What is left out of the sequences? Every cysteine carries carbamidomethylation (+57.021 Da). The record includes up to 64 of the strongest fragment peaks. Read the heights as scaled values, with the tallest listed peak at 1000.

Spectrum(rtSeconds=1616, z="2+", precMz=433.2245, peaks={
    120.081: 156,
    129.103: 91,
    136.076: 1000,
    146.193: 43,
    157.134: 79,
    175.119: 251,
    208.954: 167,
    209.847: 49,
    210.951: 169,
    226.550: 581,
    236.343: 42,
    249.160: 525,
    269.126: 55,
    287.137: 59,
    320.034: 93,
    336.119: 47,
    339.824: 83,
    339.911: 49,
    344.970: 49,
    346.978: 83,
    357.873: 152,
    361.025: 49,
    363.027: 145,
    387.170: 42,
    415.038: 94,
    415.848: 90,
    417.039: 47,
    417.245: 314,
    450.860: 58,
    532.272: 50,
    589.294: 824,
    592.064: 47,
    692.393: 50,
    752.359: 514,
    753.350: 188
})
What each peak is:
175.12	y1
417.25	y3
532.27	y4
589.29	y5
752.36	y6
287.14	y2-NH3
249.16	a2
336.12	internal YGD
136.08	imm. Y
Leading candidate: LYGDIER, very strong
Formula: C38H60N10O13; Error: +0.4 ppm; Intensity explained: 57%; Measured neutral mass: 864.434 Da

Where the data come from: The sample material stems from Fomitopsis pinicola. The enzyme used for digestion was trypsin. Instrument: Orbitrap Exploris 480.